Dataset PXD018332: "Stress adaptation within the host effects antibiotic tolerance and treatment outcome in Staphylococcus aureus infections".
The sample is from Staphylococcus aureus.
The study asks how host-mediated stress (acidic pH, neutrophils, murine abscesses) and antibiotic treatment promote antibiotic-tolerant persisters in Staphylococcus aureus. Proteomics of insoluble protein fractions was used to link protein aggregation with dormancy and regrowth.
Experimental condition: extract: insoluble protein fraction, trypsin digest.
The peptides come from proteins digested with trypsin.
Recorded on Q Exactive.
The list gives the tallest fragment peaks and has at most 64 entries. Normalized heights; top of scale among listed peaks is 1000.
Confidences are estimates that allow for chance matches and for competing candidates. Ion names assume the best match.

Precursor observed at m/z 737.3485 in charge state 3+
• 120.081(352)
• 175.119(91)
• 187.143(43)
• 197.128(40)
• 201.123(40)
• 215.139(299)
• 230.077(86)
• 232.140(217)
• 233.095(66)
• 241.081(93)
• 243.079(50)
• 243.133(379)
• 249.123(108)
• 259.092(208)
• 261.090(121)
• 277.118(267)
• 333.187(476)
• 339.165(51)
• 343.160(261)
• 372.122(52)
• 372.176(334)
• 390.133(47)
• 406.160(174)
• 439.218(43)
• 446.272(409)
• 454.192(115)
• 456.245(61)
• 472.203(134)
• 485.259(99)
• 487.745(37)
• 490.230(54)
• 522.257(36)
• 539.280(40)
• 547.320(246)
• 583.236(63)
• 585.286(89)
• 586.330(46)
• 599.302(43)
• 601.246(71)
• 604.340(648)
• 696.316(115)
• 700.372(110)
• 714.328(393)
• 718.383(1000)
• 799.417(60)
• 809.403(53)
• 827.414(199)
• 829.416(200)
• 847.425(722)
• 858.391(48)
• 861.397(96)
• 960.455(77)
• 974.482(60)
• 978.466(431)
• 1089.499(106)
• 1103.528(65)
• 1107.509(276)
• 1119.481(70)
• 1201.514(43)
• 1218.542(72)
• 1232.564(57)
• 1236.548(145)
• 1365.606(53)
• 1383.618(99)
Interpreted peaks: 175.119 y1, 232.140 y2, 333.187 y3, 446.272 y4, 547.320 y5, 604.340 y6, 718.383 y7, 847.425 y8, 978.466 y9, 1107.509 y10, 1236.548 y11, 1383.618 y12, 243.133 b2, 372.176 b3, 485.259 b4, 599.302 b5, 714.328 b6, 827.414 b7, 974.482 b8, 1103.528 b9, 1232.564 b10, 586.330 y6-H2O, 700.372 y7-H2O, 829.416 y8-H2O, 960.455 y9-H2O, 1089.499 y10-H2O, 1218.542 y11-H2O, 1365.606 y12-H2O, 696.316 b6-H2O, 809.403 b7-H2O, 215.139 a2, 799.417 a7, 230.077 internal ND, 233.095 internal EM-CO, 241.081 internal EE-H2O, 243.079 internal EM-H2O, 249.123 internal FE-CO, 259.092 internal EE, 261.090 internal EM, 277.118 internal FE, 343.160 internal IND, 372.122 internal EEM-H2O, 390.133 internal EEM, 406.160 internal FEE, 456.245 internal INDI, 472.203 internal EIND, 490.230 internal NDIF, 120.081 imm F
ID: LEEINDIFEEMENGTITGR 0.99
Chemical formula: C93H148N24O36S; Monoisotopic mass: 2209.0209 Da; Precursor mass error: +1.3 ppm; Matched intensity: 91%; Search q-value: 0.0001; Precursor neutral mass: 2209.024 Da; Residues the ladder does not order: L1-E2